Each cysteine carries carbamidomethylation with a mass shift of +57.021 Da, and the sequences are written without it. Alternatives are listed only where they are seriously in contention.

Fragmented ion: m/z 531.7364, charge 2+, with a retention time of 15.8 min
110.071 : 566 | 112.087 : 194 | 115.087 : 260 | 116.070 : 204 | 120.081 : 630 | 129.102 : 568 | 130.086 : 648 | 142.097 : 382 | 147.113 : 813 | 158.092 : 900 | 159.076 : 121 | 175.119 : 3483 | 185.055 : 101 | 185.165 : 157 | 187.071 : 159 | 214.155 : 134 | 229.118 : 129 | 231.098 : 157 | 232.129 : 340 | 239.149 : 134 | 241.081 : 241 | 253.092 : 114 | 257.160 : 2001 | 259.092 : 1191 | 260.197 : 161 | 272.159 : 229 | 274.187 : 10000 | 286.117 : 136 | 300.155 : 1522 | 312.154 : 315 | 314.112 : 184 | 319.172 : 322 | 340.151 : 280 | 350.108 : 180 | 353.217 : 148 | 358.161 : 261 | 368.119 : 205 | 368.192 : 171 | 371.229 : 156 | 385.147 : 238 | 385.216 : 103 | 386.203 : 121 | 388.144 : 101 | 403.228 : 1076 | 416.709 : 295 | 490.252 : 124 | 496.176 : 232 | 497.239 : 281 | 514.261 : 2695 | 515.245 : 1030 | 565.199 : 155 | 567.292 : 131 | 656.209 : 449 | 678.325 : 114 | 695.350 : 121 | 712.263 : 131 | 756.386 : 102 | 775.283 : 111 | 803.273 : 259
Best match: DDHQCFIK [high, 90%]
PTMs: only the fixed ones | Calculated mass: 1061.4600 Da | Order taken from the database: none
Ion assignments: 147.113 -> y1, 130.086 -> y1-NH3, 120.081 -> imm(F), 129.102 -> y1-H2O, 110.071 -> imm(H), 656.209 -> b5, 416.709 -> y6^2, 803.273 -> b6, 496.176 -> b4, 368.119 -> b3, 350.108 -> b3-H2O, 260.197 -> y2, 567.292 -> y4, 695.350 -> y5, 678.325 -> y5-NH3, 775.283 -> a6

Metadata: The proteins underwent trypsin digestion. Instrument: Q Exactive (fragmentation by HCD).